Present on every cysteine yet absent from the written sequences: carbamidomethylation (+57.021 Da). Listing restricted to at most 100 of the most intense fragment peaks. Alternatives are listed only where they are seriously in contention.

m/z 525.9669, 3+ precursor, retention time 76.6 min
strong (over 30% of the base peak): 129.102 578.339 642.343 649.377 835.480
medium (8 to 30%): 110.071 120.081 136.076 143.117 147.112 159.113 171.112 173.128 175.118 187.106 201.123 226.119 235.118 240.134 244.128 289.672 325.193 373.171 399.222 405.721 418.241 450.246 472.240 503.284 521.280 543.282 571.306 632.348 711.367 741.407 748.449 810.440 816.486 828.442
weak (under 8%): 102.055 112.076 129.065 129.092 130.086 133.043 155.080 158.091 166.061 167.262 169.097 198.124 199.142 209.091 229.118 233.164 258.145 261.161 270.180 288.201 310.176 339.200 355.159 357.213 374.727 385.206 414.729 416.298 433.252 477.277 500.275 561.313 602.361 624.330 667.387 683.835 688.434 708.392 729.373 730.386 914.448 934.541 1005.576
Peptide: DKEVVAVSVAGAFRK (secure, 99%)
PTMs: none
Molecular formula: C70H118N20O21
Calculated mass: 1574.8780 Da
Error: +0.5 ppm
Intensity explained: 74%
Protein: Atlastin-1 (Atl1, Q8BH66)
Species: Mus musculus
Residues the ladder does not order: D1-K2, A12-R14
Peak labels: 102.055 is imm. E, 120.081 is imm. F, 129.065 is int(AG), 129.102 is y1-H2O, 130.086 is y1-NH3, 143.117 is int(VA-CO), 147.112 is y1, 159.113 is int(VS-CO), 169.097 is int(VS-H2O), 171.112 is int(VA), 187.106 is int(VS), 199.142 is int(VV), 201.123 is int(EV-CO), 226.119 is b2-H2O, 229.118 is int(EV), 240.134 is int(KE-H2O), 244.128 is b2, 258.145 is int(KE), 261.161 is y4 2+, 270.180 is int(VVA), 289.672 is y5 2+, 325.193 is y6 2+, 339.200 is int(KEV-H2O), 355.159 is b3-H2O, 357.213 is int(KEV), 373.171 is b3, 374.727 is y7 2+, 399.222 is int(EVVA), 405.721 is b8-H2O 2+, 414.729 is b8 2+, 418.241 is y8 2+, 433.252 is y3-NH3, 472.240 is b4, 561.313 is y5-NH3, 571.306 is b5, 578.339 is y5, 602.361 is y12 2+, 624.330 is b6-H2O, 632.348 is y6-NH3, 642.343 is b6, 649.377 is y6, 741.407 is b7, 748.449 is y7, 810.440 is b8-H2O, 828.442 is b8, 835.480 is y8, 934.541 is y9, 1005.576 is y10

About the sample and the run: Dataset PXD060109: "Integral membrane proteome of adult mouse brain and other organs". The sample comes from Mus musculus. The enzyme used for digestion was trypsin.